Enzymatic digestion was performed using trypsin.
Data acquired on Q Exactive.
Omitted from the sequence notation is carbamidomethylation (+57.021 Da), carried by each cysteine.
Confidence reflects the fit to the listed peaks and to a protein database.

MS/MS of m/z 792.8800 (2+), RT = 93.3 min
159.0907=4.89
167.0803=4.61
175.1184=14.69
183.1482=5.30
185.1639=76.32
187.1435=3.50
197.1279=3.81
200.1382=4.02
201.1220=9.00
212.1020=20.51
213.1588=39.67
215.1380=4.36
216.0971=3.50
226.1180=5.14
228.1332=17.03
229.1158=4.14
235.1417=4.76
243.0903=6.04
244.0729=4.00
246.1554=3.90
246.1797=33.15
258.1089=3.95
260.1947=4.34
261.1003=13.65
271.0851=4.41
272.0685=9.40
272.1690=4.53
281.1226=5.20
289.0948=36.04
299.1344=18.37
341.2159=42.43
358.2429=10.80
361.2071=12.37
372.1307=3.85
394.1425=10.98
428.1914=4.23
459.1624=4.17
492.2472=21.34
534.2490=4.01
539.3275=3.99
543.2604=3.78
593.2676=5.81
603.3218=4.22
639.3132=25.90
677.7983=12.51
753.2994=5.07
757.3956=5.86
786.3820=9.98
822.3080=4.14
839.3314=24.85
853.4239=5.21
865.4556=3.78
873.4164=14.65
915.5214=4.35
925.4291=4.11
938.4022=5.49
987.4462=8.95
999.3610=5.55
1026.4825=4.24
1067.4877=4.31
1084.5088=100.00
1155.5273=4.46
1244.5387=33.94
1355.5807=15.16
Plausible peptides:
1) LVQCPNSFFMDVK (prob. 0.99)
Molecular formula: C71H109N17O20S2; Mass error: -1.4 ppm; Intensity explained: 74%; Cleavages seen: 10 of 12; Measured neutral mass: 1583.745 Da; Order not shown by the fragments: L1-V2, V12-K13
Marked peaks: y9 1084.5088; a2 185.1639; b3 341.2159; b2 213.1588; internal-QC 289.0948; y10 1244.5387; y2 246.1797; y5 639.3132; y4 492.2472; internal-PN 212.1020; internal-PNS 299.1344; internal-VQ 228.1332; y11-NH3 1355.5807; y7 873.4164; internal-QC-CO 261.1003; y11-H2O²⁺ 677.7983; y3 361.2071; internal-FMD 394.1425; y6 786.3820; y8 987.4462; internal-PNSFF 593.2676; internal-PNS-H2O 281.1226; y9-NH3 1067.4877; internal-CPNS 459.1624; internal-VQ-CO 200.1382; y9-NH3²⁺ 534.2490; internal-CPN 372.1307